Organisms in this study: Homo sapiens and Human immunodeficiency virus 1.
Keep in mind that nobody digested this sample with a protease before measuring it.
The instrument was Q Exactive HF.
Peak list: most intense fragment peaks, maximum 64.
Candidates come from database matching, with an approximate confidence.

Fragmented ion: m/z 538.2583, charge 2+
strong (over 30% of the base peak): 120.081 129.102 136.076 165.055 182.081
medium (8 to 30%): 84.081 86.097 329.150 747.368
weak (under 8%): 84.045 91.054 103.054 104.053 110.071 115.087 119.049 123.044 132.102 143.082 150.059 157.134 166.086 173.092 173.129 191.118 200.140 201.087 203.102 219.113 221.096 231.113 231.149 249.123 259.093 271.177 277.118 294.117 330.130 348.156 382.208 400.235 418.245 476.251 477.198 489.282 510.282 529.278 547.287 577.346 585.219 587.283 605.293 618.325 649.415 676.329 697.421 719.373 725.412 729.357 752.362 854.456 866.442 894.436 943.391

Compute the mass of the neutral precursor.
The m/z less the proton mass (1.00728), all multiplied by 2, is 1074.502 Da.

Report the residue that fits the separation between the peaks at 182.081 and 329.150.
A difference of 147.069 is observed; it matches phenylalanine (F), residue mass 147.068.

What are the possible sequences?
{"AAKFAEEFY": 0.99}

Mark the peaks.
mz,ion
182.08,y(1)
329.15,y(2)
143.08,b(2)
271.18,b(3)
418.25,b(4)
489.28,b(5)
618.33,b(6)
747.37,b(7)
894.44,b(8)
400.24,b(4)-H2O
729.36,b(7)-H2O
115.09,a(2)
719.37,a(7)
866.44,a(8)
173.09,internal AE-CO
191.12,internal FA-CO
200.14,internal AK
201.09,internal AE
219.11,internal FA
249.12,internal EF-CO
259.09,internal EE
277.12,internal EF
330.13,internal AEE
348.16,internal FAE
476.25,internal KFAE
477.20,internal FAEE
84.05,imm E-H2O
84.08,imm K-NH3
120.08,imm F
136.08,imm Y

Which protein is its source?
Cell division cycle-associated 7-like protein (CDCA7L, Q96GN5, Homo sapiens), residues 290 to 298.